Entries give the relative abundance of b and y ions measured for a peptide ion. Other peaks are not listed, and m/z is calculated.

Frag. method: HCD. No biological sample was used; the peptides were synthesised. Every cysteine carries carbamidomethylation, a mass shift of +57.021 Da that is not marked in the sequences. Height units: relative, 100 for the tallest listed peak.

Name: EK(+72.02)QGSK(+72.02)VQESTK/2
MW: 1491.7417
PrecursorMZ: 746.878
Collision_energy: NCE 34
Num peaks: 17
147.113 13 y1
248.160 12 y2
330.166 33 b2
335.193 33 y3
458.225 6 b3
464.235 30 y4
489.759 1 y8 2+
515.246 2 b4
582.299 4 y10 2+
592.294 49 y5
602.278 2 b5
682.357 5 y11 2+
691.362 43 y6
891.478 25 y7
978.510 25 y8
1035.532 100 y9
1163.590 46 y10

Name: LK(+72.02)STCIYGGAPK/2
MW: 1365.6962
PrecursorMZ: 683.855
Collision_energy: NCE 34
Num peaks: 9
147.113 14 y1
244.166 100 y2
314.207 90 b2
315.203 18 y3
372.224 21 y4
401.239 27 b3
429.246 60 y5
592.309 65 y6
705.393 31 y7

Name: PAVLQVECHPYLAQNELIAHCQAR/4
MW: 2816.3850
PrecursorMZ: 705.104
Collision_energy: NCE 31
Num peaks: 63
169.097 100 b2
175.119 14 y1
246.156 3 y2
267.626 1 y4 2+
268.166 56 b3
336.156 14 y5 2+
371.674 11 y6 2+
374.215 8 y3
381.250 11 b4
428.216 11 y7 2+
484.758 10 y8 2+
509.308 7 b5
517.758 3 b9 2+
534.245 21 y4
549.280 3 y9 2+
595.302 7 y15 3+
606.301 6 y10 2+
608.377 4 b6
640.988 2 y16 3+
647.816 3 b11 2+
670.330 7 y11 2+
671.304 34 y5
694.332 8 y17 3+
704.358 5 b12 2+
737.346 3 y18 3+
737.419 4 b7
739.877 5 b13 2+
742.341 50 y6
762.391 9 y13 2+
770.369 4 y19 3+
803.906 5 b14 2+
813.055 4 y20 3+
815.400 1 b21 3+
843.923 6 y14 2+
850.750 8 y21 3+
855.425 29 y7
860.927 8 b15 2+
883.772 9 y22 3+
892.449 26 y15 2+
897.450 3 b8
907.451 5 y23 3+
925.449 11 b16 2+
960.979 3 y16 2+
968.509 13 y8
981.991 3 b17 2+
1034.509 3 b9
1038.533 1 b18 2+
1040.994 4 y17 2+
1105.515 3 y18 2+
1142.581 1 b20 2+
1155.049 8 y19 2+
1211.595 7 y10
1219.079 4 y20 2+
1222.596 1 b21 2+
1275.621 2 y21 2+
1294.625 1 b11
1339.654 3 y11
1407.709 2 b12
1410.691 2 y12
1478.746 1 b13
1523.775 1 y13
1686.838 1 y14
1783.891 1 y15

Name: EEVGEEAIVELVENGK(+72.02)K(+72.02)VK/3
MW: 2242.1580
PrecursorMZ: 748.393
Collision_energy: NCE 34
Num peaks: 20
147.113 52 y1
246.181 14 y2
259.092 37 b2
358.161 7 b3
409.243 10 y6 2+
415.182 13 b4
446.297 41 y3
646.413 12 y4
673.268 8 b6
703.435 42 y5
744.305 41 b7
817.478 77 y6
857.389 40 b8
946.520 100 y7
956.457 27 b9
1045.589 63 y8
1085.500 20 b10
1158.673 30 y9
1287.715 29 y10
1386.784 9 y11

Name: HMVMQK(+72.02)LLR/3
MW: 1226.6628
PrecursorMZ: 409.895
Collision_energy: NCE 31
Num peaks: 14
144.605 1 y2 2+
175.119 61 y1
201.147 3 y3 2+
269.107 46 b2
288.203 66 y2
301.205 8 y4 2+
368.175 63 b3
401.287 100 y3
414.199 3 b6 2+
499.216 38 b4
601.403 43 y4
627.274 31 b5
729.462 15 y5
827.390 13 b6

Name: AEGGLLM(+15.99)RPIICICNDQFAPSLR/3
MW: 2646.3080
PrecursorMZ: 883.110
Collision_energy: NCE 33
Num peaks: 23
175.119 55 y1
201.087 25 b2
236.648 5 y4 2+
258.108 8 b3
288.203 16 y2
315.130 9 b4
375.235 14 y3
428.214 13 b5
472.288 100 y4
541.298 7 b6
543.325 57 y5
584.331 5 b11 2+
690.393 64 y6
818.452 57 y7
844.435 9 b8
902.448 4 y15 2+
933.479 39 y8
941.487 6 b9
980.498 9 y16 2+
1047.522 54 y9
1054.571 22 b10
1167.655 34 b11
1714.844 5 b15

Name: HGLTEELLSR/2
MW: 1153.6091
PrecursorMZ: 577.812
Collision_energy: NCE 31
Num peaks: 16
175.119 100 y1
195.088 12 b2
262.151 1 y2
308.172 4 b3
375.235 1 y3
409.219 1 b4
488.319 2 y4
538.262 1 b5
617.362 2 y5
667.305 1 b6
746.404 1 y6
780.389 1 b7
847.452 7 y7
893.473 1 b8
960.536 6 y8
1017.557 11 y9

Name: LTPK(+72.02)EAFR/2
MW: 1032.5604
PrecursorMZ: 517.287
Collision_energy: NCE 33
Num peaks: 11
175.119 10 y1
215.139 13 b2
322.187 2 y2
361.695 2 y5 2+
393.224 7 y3
410.222 100 y6 2+
460.745 7 y7 2+
522.267 21 y4
722.383 21 y5
819.436 92 y6
920.484 5 y7

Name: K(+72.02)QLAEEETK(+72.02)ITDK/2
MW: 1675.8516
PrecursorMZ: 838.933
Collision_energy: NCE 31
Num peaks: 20
147.113 27 y1
262.140 10 y2
329.182 100 b2
363.187 33 y3
442.266 52 b3
476.271 12 y4
513.303 5 b4
582.785 3 y9 2+
642.346 8 b5
676.388 16 y5
771.388 5 b6
777.435 28 y6
906.478 11 y7
1001.479 3 b8
1035.520 15 y8
1164.563 18 y9
1201.595 1 b9
1235.600 49 y10
1348.684 46 y11
1476.743 2 y12

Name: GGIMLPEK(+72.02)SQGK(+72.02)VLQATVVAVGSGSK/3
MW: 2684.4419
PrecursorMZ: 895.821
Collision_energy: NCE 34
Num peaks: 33
147.113 12 y1
228.134 94 b3
234.145 8 y2
291.166 16 y3
359.175 75 b4
378.198 24 y4
435.220 93 y5
472.259 41 b5
534.288 62 y6
552.306 4 y12 2+
569.312 3 b6
605.325 84 y7
685.853 3 b12 2+
698.354 6 b7
704.394 100 y8
735.387 3 b13 2+
803.462 41 y9
898.470 13 b8
904.510 74 y10
975.547 85 y11
985.502 4 b9
1103.605 45 y12
1107.602 8 y21 2+
1113.561 12 b10
1170.582 5 b11
1216.690 45 y13
1226.659 4 b24 2+
1315.758 18 y14
1370.698 14 b12
1469.767 12 b13
1572.896 7 y16
1582.851 3 b14
1787.986 6 y18

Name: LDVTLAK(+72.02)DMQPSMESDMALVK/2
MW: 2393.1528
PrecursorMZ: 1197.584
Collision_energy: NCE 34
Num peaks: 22
147.113 13 y1
229.118 20 b2
246.181 11 y2
328.187 12 b3
359.265 12 y3
429.234 33 b4
430.302 19 y4
542.318 9 b5
561.343 23 y5
613.356 10 b6
676.370 7 y6
763.402 18 y7
813.472 7 b7
892.444 10 y8
928.499 8 b8
1023.485 7 y9
1110.517 8 y10
1207.570 100 y11
1466.669 13 y13
1581.696 20 y14
1781.812 9 y15
1852.849 7 y16

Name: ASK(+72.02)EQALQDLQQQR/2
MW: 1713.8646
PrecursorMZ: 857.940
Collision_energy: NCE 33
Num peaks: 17
175.119 34 y1
303.178 20 y2
359.193 20 b3
431.236 27 y3
488.235 21 b4
559.295 34 y4
616.294 11 b5
672.379 54 y5
687.331 14 b6
787.406 57 y6
800.415 6 b7
915.464 93 y7
1028.548 100 y8
1043.500 3 b9
1099.585 97 y9
1227.644 67 y10
1356.687 59 y11

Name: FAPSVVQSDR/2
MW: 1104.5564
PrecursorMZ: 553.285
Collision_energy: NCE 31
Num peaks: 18
175.119 29 y1
219.113 18 b2
290.146 2 y2
316.166 1 b3
352.190 1 y6 2+
377.178 13 y3
395.706 1 y7 2+
403.198 2 b4
444.233 100 y8 2+
479.751 3 y9 2+
502.266 1 b5
505.237 24 y4
601.334 2 b6
604.305 52 y5
703.373 28 y6
790.405 43 y7
887.458 51 y8
958.495 4 y9